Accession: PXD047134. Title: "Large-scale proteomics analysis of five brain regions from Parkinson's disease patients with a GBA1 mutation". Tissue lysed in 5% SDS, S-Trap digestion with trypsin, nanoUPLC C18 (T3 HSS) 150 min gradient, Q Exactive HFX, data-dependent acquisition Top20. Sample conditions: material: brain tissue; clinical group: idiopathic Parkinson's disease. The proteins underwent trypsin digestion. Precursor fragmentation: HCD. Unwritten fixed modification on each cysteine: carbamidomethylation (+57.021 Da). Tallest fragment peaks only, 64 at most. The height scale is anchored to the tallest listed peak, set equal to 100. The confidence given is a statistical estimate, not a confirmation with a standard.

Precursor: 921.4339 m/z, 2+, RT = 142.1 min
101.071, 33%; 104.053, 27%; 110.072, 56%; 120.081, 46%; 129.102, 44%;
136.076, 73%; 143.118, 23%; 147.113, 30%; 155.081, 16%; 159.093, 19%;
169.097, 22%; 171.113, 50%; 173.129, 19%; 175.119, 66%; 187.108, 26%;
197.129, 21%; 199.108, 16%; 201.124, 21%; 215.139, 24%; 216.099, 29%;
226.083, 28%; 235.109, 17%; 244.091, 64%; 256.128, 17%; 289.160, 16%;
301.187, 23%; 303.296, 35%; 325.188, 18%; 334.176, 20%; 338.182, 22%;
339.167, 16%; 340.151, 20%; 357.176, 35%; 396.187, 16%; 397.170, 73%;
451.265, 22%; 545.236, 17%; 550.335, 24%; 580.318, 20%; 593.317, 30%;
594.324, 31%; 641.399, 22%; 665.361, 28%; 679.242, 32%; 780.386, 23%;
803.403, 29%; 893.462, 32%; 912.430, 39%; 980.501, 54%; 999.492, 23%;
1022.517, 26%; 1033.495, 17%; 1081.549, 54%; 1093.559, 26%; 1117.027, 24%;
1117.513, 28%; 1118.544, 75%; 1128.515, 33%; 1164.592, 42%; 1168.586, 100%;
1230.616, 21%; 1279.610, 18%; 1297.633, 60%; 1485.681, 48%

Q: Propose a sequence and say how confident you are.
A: QDLGMESTSLDDVLYR
Confidence: 99%
Other contenders: -

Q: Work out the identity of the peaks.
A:
ion	m/z
a1	101.071
immonium M	104.053
immonium Y	136.076
int LG-CO	143.118
int LG	171.113
int SL-CO	173.129
y1	175.119
int SL	201.124
a2	216.099
b2-H2O	226.083
b2	244.091
y2	338.182
b3-H2O	339.167
b3-NH3	340.151
b3	357.176
b4-H2O	396.187
b4-NH3	397.170
y3	451.265
b5	545.236
y4	550.335
y5	665.361
y6	780.386
y7	893.462
parent-H2O(2+)	912.430
y8	980.501
y9	1081.549
y10	1168.586
y11-H2O	1279.610
y11	1297.633
y13	1485.681

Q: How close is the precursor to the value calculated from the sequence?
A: The m/z should be 921.4329 in theory, so the error is +1.1 ppm.

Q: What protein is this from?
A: Leucine-rich repeat-containing protein 75A (LRRC75A, Q8NAA5), residues 82 to 97.